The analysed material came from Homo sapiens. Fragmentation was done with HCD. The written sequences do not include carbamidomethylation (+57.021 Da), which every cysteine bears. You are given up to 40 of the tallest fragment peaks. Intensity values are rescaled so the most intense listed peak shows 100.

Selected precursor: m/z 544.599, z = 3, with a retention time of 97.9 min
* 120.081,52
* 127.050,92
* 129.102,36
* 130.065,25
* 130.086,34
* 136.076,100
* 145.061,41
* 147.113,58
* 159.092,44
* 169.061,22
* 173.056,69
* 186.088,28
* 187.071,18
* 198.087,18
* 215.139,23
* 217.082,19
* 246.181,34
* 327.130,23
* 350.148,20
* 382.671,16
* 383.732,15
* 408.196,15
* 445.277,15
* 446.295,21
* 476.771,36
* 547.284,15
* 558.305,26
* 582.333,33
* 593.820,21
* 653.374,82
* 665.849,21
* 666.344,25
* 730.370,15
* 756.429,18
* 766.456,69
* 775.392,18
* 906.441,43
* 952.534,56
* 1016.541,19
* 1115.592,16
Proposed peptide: GDEGSAYWIAHQAVK [secure, 99%]
Mods: none
Molecular formula: C73H106N20O23
Theoretical neutral mass: 1630.7740 Da
Share of listed intensity explained: 66%
Bonds covered: 11 of 14
Protein match: N-acetyl-D-glucosamine kinase (NAGK, Q9UJ70)
Location: 151-165
Organism: Homo sapiens
Observed mass: 1630.775 Da
Order taken from the database: G1-D2, G4-S5, Q12-A13
Marked peaks: {"147.113": "y_1", "246.181": "y_2", "445.277": "y_4", "582.333": "y_5", "653.374": "y_6", "766.456": "y_7", "383.732": "y_7++", "952.534": "y_8", "476.771": "y_8++", "1115.592": "y_9", "558.305": "y_9++", "593.820": "y_10++", "665.849": "y_12++", "730.370": "y_13++", "173.056": "b_2", "129.102": "y_1-H2O", "130.086": "y_1-NH3", "145.061": "a_2", "169.061": "internal EG-H2O", "187.071": "internal EG", "350.148": "internal YW", "408.196": "internal AHQA", "136.076": "immonium Y", "159.092": "immonium W"}